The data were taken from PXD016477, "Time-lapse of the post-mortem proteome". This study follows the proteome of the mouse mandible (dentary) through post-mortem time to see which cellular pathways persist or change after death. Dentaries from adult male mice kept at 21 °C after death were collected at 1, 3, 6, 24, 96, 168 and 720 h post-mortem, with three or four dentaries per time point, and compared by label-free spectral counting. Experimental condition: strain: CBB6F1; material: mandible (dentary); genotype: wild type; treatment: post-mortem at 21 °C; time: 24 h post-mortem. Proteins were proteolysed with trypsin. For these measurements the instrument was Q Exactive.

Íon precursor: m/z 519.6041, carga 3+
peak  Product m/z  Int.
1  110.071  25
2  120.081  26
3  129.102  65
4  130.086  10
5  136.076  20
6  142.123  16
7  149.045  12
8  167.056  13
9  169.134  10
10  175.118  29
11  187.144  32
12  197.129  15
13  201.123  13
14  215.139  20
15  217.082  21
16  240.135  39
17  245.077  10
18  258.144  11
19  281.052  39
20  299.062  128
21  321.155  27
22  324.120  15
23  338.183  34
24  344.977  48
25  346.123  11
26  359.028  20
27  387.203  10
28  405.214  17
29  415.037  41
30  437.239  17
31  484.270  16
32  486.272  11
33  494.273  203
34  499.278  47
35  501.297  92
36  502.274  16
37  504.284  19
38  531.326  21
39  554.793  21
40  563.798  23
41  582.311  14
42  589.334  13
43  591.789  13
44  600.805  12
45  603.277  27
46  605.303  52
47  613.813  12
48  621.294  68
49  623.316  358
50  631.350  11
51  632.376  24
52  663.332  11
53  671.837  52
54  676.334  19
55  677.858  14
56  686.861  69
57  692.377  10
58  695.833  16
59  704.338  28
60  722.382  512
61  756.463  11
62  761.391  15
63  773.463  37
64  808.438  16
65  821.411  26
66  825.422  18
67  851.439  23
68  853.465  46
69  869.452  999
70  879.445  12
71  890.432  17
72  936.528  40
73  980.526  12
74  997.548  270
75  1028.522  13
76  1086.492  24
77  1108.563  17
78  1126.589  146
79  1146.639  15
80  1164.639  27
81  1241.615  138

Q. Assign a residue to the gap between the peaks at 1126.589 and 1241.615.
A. Observed difference: 115.026. Matching residue: aspartate (D). Residue mass: 115.027.

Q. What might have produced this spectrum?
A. LTTDEKFVEGVYR - 0.99

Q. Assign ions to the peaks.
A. y7 at 869.452 | y6 at 722.382 | y5 at 623.316 | y8 at 997.548 | y4 at 494.273 | y9 at 1126.589 | y10 at 1241.615 | y5-H2O at 605.303 | y11++ at 671.837 | y8++ at 499.278 | int(EK-H2O) at 240.135 | y2 at 338.183 | a2 at 187.144 | y1 at 175.118 | y2-NH3 at 321.155 | imm. F at 120.081 | y7-H2O at 851.439 | y9++ at 563.798 | int(TD) at 217.082 | y9-H2O++ at 554.793 | imm. Y at 136.076 | b2 at 215.139 | int(EKFV) at 504.284 | int(EKF) at 405.214 | b2-H2O at 197.129 | y8-NH3 at 980.526 | int(TDE) at 346.123 | int(EK) at 258.144 | int(DE) at 245.077 | int(EKF-H2O) at 387.203

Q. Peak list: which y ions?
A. y1, y2, y4, y5, y6, y7, y8, y9, y10 and y11.

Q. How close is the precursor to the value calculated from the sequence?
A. The theoretical value, m/z 519.6034, yields a relative error of +1.4 ppm.

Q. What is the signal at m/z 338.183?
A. m/z 338.183 is y2: the last 2 residues (YR), charge 1+.